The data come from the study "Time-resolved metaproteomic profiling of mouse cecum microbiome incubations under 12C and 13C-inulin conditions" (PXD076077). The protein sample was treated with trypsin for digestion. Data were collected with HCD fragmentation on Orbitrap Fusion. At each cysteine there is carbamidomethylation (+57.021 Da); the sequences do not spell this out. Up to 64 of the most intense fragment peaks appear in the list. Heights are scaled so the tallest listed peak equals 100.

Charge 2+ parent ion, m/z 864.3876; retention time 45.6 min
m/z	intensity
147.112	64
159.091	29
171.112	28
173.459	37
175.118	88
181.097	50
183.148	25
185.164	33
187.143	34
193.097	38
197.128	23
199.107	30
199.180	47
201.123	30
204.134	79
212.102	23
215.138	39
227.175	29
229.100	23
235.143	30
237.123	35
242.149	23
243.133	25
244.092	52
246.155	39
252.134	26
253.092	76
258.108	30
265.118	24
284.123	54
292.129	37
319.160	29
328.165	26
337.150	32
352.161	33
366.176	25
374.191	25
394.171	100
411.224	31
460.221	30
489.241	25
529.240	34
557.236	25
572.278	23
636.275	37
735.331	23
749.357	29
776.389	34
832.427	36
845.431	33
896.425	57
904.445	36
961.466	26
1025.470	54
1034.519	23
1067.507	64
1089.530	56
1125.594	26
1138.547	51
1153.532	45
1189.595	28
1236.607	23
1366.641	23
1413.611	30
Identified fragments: no assignments
Ranked matches: no peptide assigned
Neutral mass: 1726.761 Da